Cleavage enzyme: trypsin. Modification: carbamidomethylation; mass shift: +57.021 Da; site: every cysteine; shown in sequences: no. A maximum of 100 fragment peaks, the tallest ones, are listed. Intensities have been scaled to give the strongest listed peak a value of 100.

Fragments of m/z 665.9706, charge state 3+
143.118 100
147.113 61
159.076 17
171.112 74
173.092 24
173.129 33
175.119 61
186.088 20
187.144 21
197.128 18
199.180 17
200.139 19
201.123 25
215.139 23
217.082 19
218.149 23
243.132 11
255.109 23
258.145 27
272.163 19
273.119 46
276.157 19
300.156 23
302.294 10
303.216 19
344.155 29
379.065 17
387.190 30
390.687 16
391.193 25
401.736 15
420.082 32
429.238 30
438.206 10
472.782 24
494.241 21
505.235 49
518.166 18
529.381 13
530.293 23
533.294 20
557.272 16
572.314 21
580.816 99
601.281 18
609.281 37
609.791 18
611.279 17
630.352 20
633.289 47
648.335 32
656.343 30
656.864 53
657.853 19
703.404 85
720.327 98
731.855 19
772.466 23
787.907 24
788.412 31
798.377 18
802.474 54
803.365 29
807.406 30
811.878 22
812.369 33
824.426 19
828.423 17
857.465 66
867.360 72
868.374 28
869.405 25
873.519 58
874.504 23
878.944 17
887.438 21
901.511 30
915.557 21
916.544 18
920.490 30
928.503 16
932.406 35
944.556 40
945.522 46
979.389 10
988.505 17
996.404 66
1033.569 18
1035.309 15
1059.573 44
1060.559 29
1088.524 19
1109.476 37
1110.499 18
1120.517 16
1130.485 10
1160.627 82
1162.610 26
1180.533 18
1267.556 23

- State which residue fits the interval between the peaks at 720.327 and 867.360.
  The gap equals 147.033 and corresponds to methionine (M) with oxidation, which has a residue mass of 147.035.

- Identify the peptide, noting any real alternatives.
  ASNAGGVATSALEM[+15.9949]SQNSQ[+0.9840]R - strong / ASNAGGVATSALEM[+15.9949]SQN[+0.9840]SQR - very weak

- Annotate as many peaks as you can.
  m/z 159.08: b2+
m/z 175.12: y1+
m/z 186.09: internal-AGG
m/z 255.11: b3-H2O+
m/z 273.12: b3+
m/z 344.16: b4+
m/z 391.19: y3+
m/z 505.24: y4+
m/z 557.27: b7+
m/z 611.28: b8-NH3+
m/z 633.29: y5+
m/z 720.33: y6+
m/z 798.38: y15++
m/z 803.37: y7-CH4SO+
m/z 867.36: y7+
m/z 869.41: b11-H2O+
m/z 932.41: y8-CH4SO+
m/z 979.39: y8-NH3+
m/z 996.40: y8+
m/z 1109.48: y9+
m/z 1180.53: y10+
m/z 1267.56: y11+

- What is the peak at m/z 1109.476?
  Assignment for m/z 1109.476: y9+, i.e. the last 9 residues (LEMSQNSQR), charge 1+.

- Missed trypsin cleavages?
  It has none.